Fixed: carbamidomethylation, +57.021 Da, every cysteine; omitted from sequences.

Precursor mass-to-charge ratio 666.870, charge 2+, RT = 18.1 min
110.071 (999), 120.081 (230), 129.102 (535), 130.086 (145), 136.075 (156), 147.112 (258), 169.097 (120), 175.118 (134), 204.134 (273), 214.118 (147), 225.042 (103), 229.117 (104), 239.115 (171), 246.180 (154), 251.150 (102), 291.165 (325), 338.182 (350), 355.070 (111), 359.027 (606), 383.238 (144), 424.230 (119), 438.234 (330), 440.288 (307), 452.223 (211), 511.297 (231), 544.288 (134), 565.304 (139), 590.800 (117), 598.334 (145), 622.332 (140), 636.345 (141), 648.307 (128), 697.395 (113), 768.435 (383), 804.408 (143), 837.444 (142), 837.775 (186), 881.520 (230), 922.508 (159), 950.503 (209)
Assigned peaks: [(110.071, "imm(H)"), (129.102, "y(1)-H2O"), (768.435, "y(7)"), (147.112, "y(1)"), (511.297, "y(4)"), (881.520, "y(8)"), (452.223, "b(4)"), (950.503, "b(9)"), (239.115, "int. TH"), (922.508, "a(9)"), (246.180, "y(2)"), (214.118, "b(2)"), (130.086, "y(1)-NH3"), (383.238, "y(3)"), (636.345, "b(6)"), (565.304, "b(5)"), (544.288, "b(10)^2"), (424.230, "a(4)"), (697.395, "y(6)"), (251.150, "int. HL")]
Call: VNTHLASVQHVK
Confidence in the match: 99%
PTMs: none; Intensity explained: 53%; Protein match: tRNA (cytosine(72)-C(5))-methyltransferase NSUN6 (NSUN6, Q8TEA1); Taxon: Homo sapiens; Measured neutral mass: 1331.725 Da; Order not fixed by the main ion series: V1-N2, T3-H4, S7-V8

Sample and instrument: In terms of species, the sample is from Homo sapiens. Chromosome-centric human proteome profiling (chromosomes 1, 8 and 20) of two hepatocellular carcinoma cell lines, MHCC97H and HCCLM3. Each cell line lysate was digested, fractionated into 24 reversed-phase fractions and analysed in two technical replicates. Conditions of this sample: run type: fraction series; strain: MHCC97H; material: cells; health: hepatocellular carcinoma; method: Q Exactive, data-dependent LC-MS/MS. Ions fragmented via HCD.